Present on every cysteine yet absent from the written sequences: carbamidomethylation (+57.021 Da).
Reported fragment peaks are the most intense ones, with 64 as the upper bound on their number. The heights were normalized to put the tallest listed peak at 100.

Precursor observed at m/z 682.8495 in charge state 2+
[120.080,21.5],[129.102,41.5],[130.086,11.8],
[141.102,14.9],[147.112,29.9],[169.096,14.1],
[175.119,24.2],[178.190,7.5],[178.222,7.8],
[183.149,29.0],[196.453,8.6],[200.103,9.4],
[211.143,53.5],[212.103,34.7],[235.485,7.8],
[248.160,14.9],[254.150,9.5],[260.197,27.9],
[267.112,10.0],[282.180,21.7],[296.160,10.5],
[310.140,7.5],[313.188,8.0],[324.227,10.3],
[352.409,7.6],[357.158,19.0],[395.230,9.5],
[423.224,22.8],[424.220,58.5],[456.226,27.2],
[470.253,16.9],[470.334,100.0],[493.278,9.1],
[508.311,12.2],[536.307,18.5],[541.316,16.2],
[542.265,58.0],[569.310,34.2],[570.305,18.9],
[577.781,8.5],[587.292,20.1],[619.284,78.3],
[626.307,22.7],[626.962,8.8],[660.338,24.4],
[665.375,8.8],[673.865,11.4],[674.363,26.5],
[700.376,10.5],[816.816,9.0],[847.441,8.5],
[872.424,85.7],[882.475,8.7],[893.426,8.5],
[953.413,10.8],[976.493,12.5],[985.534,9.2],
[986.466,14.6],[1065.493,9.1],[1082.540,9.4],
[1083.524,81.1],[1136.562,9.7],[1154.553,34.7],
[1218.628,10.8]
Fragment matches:
| m/z | ion |
|---|---|
| 147.112 | y1 +K |
| 424.220 | y4 +GGY |
| 660.338 | y6 +HV |
| 872.424 | y8 +PD |
| 986.466 | y9 +N |
| 1083.524 | y10 +P |
| 542.265 | y10^2 |
| 1154.553 | y11 +A |
| 577.781 | y11^2 |
| 626.307 | y12^2 +P |
| 211.143 | b2 +LP |
| 282.180 | b3 +A |
| 493.278 | b5 +PN |
| 129.102 | y1-H2O |
| 130.086 | y1-NH3 |
| 183.149 | a2 |
Putative peptide: LPAPNPDHVGGYK
Confidence: very strong, 99%
Modifications: none
Chemical formula: C62H93N17O18
Calculated mass: 1363.6884 Da
Mass error: -2.9 ppm
Protein match: Electrogenic aspartate/glutamate antiporter SLC25A13, mitochondrial (SLC25A13, Q9UJS0)
Peptide ends: one end was not made by the enzyme

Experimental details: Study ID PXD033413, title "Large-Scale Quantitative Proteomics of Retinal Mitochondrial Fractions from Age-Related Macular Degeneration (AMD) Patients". The sample derives from Homo sapiens. Recorded for this sample: material: retinal pigment epithelium, organelle-enriched fraction; clinical group: no AMD (Minnesota Grading System stage 1). Peptides were produced with trypsin as the protease. MS/MS acquired on Orbitrap Fusion Lumos.